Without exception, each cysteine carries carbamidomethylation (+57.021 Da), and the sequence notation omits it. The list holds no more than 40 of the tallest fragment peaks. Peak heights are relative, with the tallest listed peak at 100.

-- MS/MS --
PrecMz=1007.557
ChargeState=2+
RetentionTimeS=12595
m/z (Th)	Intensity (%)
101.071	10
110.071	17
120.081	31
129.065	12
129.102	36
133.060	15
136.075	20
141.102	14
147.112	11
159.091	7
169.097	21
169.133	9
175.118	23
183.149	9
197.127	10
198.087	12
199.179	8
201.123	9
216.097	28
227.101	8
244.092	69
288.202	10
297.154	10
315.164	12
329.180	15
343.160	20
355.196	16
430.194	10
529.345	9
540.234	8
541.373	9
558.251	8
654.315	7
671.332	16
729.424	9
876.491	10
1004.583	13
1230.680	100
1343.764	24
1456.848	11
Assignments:
- imm(Q), 101.07
- imm(F), 120.08
- y1, 175.12
- a2, 216.10
- int. PE, 227.10
- b2, 244.09
- y2, 288.20
- a3, 315.16
- int. SQL, 329.18
- b3, 343.16
- int. PEK, 355.20
- b4, 430.19
- y4, 529.35
- b5-H2O, 540.23
- b5, 558.25
- b6, 671.33
- y6, 729.42
- y7, 876.49
- y8, 1004.58
- y10, 1230.68
- y11, 1343.76
- y12, 1456.85
Shortlist:
1. N[Deamidated]QVSQLLPEKFAEQLIR: 0.60
2. NQ[Deamidated]VSQLLPEKFAEQLIR: 0.40
Positional isomers that this scan does not fully resolve.
Protein: Deoxynucleoside triphosphate triphosphohydrolase SAMHD1 (SAMHD1, Q9Y3Z3) | Residues: 535-551 | Organism: Homo sapiens | Neutral mass: 2013.099 Da

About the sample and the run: The biological material was derived from Homo sapiens. Conditions of this sample: material: peripheral blood mononuclear cells; treatment: inflammatory stimulation; extract: cytoplasmic protein fraction; method: Q Exactive, shotgun LC-MS/MS. Digestion enzyme: trypsin. Fragmentation technique: HCD.